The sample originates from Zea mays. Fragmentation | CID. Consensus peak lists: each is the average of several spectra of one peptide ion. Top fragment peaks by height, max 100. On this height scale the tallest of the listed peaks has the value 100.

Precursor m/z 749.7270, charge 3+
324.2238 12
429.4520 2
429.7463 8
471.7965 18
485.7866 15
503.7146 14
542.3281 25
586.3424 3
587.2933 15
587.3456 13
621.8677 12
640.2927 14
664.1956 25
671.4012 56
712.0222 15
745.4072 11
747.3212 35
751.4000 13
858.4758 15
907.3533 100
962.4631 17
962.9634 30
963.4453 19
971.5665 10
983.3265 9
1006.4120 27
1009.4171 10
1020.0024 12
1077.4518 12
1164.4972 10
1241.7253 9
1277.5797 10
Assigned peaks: b_3 324.2238, b_8^2 485.7866, y_8^2 503.7146, b_9^2 542.3281, y_5 587.2933, b_6 671.4012, y_18^3 712.0222, y_6 747.3212, y_7 907.3533, y_16^2 962.4631, y_16^2 iso1 962.9634, y_8 1006.4120, y_9 1077.4518, y_10 1164.4972, b_11 1241.7253, y_11 1277.5797
Potential peptides:
1. LPLPIHWILSAVC(+57.02)C(+57.02)IDDPK (very high)
Modified residues: carbamidomethylation on C13 and carbamidomethylation on C14 | Calculated mass: 2246.1592 Da | Cleavages seen: 10 of 18 | Residues whose order the peaks leave open: P2-L3, P4-H6, W7-I8, I15-K19